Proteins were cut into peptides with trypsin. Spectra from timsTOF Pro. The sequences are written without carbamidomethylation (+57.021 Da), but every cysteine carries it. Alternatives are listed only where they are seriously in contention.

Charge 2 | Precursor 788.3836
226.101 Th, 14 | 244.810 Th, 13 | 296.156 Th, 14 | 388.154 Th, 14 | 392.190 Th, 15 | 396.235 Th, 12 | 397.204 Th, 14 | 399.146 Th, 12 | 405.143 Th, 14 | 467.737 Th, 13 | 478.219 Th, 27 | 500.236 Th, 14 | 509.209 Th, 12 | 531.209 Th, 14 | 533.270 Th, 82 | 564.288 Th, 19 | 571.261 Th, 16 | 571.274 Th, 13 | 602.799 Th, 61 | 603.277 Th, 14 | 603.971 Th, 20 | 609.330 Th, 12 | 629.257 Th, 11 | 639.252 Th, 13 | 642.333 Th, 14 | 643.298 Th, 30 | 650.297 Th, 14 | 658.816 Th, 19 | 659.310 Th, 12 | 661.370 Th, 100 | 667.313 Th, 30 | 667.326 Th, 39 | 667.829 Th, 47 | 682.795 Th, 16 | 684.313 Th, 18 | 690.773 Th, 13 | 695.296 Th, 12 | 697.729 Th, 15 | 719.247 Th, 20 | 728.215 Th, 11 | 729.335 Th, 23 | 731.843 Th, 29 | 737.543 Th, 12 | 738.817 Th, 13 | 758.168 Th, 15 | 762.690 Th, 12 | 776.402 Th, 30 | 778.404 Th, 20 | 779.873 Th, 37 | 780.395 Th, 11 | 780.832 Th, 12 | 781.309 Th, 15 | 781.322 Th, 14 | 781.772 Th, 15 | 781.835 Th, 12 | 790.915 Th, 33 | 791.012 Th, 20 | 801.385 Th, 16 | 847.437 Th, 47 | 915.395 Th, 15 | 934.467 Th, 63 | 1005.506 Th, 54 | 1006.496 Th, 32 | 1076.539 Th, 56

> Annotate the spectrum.
533.270 [y4], 661.370 [y5 +K], 776.402 [y6 +D], 847.437 [y7 +A], 934.467 [y8 +S], 467.737 [y8++], 1005.506 [y9 +A], 1076.539 [y10 +A], 602.799 [y11++ +Q], 667.326 [y12++ +E], 731.843 [y13++ +E], 500.236 [b4], 571.274 [b5 +A], 729.335 [b7 +AS], 915.395 [b9 +AD], 658.816 [y12-NH3++], 779.873 [prec-NH3++], 667.829 [y12++ isotope]

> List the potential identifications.
- LEEQAASADKPNFR	99%